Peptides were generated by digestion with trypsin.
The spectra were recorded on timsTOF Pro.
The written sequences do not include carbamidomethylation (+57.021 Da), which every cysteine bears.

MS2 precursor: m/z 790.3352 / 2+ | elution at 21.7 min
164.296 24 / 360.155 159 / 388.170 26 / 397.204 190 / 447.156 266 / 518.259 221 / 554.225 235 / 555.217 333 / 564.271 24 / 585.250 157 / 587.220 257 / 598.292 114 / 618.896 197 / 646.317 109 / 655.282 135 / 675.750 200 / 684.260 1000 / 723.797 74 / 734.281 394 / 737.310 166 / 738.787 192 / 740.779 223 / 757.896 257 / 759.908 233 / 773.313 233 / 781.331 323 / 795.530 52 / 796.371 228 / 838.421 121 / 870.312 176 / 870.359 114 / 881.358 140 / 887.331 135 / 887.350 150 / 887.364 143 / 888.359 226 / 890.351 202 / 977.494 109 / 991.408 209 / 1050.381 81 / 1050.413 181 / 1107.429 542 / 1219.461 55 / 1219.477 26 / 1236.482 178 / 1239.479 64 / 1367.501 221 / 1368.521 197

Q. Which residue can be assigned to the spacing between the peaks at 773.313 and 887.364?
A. Gap: 114.051 | Match: asparagine (N) | Residue mass: 114.043

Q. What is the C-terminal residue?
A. Arginine, symbol R.

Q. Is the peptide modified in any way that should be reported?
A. Nope.

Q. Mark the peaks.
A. y(10)^2 (684.26), y(8) (1107.43), p-H2O^2 (781.33), y(8)^2 (554.23), y(5) (773.31), y(10) (1367.50), y(10)-NH3^2 (675.75), y(7) (1050.41), y(9) (1236.48), y(6)-NH3 (870.31), VME internal (360.16), y(6) (887.36), y(9)-NH3 (1219.46)

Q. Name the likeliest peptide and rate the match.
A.
1. LVMEGYNWCHDR (confidence 0.99)

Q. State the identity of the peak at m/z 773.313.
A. Peak at m/z 773.313, assigned y(5): the last 5 residues (WCHDR), charge 1+.